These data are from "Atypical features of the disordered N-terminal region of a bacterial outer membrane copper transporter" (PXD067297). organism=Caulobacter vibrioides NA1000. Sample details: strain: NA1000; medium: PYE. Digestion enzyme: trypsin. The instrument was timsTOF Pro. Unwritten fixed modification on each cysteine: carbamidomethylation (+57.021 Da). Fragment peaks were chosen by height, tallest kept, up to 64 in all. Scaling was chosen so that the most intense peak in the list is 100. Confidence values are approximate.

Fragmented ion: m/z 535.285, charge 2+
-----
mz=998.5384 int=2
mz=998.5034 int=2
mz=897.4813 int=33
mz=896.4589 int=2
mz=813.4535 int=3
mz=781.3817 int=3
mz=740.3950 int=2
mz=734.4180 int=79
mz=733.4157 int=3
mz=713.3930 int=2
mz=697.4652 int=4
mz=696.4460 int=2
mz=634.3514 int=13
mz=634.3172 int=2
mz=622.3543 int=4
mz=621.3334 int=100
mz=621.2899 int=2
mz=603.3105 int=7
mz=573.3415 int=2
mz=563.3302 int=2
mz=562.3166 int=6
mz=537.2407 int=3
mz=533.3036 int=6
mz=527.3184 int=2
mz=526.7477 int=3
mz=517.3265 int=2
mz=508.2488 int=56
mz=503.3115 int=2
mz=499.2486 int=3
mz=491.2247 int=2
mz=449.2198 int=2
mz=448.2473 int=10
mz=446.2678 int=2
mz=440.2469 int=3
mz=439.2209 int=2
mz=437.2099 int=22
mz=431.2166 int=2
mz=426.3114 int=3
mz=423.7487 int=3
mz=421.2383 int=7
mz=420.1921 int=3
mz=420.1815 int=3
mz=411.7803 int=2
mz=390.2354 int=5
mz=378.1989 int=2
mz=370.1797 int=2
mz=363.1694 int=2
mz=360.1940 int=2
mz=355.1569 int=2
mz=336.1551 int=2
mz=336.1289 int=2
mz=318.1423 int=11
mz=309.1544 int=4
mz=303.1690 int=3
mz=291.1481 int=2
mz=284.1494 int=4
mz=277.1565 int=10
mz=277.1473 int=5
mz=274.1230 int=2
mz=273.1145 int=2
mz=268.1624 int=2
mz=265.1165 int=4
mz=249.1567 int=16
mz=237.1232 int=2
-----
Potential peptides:
1. ATYLIAFDR, 99%
Elemental formula: C50H76N12O14
Intensity explained: 71%
Backbone bonds with an ion: 6 of 8
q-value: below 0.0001
Protein match: TonB-dependent receptor (CCNA_00615, A0A0H3C5V2)
Protein's organism: Caulobacter vibrioides
Neutral mass: 1068.555 Da
Peak identities: 237.1232 [TY-CO internal], 249.1567 [YL-CO internal], 265.1165 [TY internal], 273.1145 [y2-NH3], 277.1565 [YL internal], 318.1423 [b3-H2O], 336.1551 [b3], 378.1989 [TYL internal], 390.2354 [YLI internal], 420.1921 [y3-NH3], 437.2099 [y3], 491.2247 [y4-NH3], 508.2488 [y4], 562.3166 [b5], 621.3334 [y5], 734.4180 [y6], 897.4813 [y7], 998.5384 [y8]